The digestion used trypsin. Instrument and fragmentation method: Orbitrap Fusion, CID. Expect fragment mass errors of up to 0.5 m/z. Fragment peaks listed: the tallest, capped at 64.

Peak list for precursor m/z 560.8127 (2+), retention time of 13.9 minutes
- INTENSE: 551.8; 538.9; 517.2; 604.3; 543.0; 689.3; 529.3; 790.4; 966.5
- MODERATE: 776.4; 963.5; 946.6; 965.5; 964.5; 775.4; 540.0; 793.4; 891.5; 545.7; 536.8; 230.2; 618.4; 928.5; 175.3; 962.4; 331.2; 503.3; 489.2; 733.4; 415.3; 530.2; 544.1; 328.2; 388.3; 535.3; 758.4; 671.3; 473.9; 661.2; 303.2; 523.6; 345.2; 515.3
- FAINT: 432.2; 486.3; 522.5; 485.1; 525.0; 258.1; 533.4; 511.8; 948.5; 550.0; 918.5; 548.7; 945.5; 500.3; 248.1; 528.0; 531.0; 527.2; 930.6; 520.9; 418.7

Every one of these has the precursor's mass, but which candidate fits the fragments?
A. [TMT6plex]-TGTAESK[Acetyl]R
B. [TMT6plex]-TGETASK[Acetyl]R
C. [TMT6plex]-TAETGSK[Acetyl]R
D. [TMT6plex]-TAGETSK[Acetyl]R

Answer B: [TMT6plex]-TGETASK[Acetyl]R. The number of matched b and y ions is 12 for A, 15 for B, 11 for C and 10 for D.

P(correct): 0.99
Fragment annotation: 175.3 = y1, 303.2 = a1, 328.2 = y2-NH3, 331.2 = b1, 345.2 = y2, 388.3 = b2, 415.3 = y3-NH3, 432.2 = y3, 486.3 = y4-NH3, 489.2 = a3, 503.3 = y4, 517.2 = b3, 551.8 = prec-H2O++, 604.3 = y5, 618.4 = b4, 671.3 = b5-H2O, 689.3 = b5, 733.4 = y6, 758.4 = b6-H2O, 776.4 = b6, 790.4 = y7, 928.5 = b7-H2O, 946.6 = b7